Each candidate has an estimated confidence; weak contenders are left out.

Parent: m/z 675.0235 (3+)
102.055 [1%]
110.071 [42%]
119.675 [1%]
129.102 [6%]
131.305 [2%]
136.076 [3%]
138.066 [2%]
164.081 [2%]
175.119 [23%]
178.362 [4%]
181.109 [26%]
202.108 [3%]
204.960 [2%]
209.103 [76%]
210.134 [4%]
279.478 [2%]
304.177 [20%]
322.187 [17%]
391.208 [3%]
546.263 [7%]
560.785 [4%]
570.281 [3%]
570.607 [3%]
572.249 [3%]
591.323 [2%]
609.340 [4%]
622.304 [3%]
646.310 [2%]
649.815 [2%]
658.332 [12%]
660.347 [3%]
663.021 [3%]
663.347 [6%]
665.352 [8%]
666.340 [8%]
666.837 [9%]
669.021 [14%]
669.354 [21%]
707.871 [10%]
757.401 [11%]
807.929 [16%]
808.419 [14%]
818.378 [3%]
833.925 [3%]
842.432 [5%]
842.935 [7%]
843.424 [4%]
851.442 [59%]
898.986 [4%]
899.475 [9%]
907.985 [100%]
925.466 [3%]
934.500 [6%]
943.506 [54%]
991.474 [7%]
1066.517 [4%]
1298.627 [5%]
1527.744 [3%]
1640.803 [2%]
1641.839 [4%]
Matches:
1. HAISTVVPARPVSHHSGDR | very high
Mods: none
Calculated mass: 2022.0508 Da
Share of listed intensity explained: 80%
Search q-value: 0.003
Protein: RNA-binding protein Hfq (hfq, Q9KV11)
Species: Vibrio cholerae
Stretches of unproven order: P8-R10, P11-D18
Interpreted peaks: y1 175.119, y9 991.474, y12^2+ 658.332, y13^2+ 707.871, y14^2+ 757.401, y15^2+ 807.929, y16^2+ 851.442, y17^2+ 907.985, y18^2+ 943.506, b2 209.103, b3 322.187, b6 609.340, y12-NH3 1298.627, y12-NH3^2+ 649.815, y16-H2O^2+ 842.432, y16-NH3^2+ 842.935, y17-H2O^2+ 898.986, y17-NH3^2+ 899.475, y18-H2O^2+ 934.500, b3-H2O 304.177, b4-H2O 391.208, b6-H2O 591.323, a2 181.109, parent-H2O^3+ 669.021, parent-NH3^3+ 669.354, imm(H) 110.071

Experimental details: Sample from Vibrio cholerae O1 biovar El Tor str. N16961. Sample details: strain: N16961; material: membrane fraction; fraction: gel band 10. Digested with trypsin. Acquired on Orbitrap Fusion Lumos.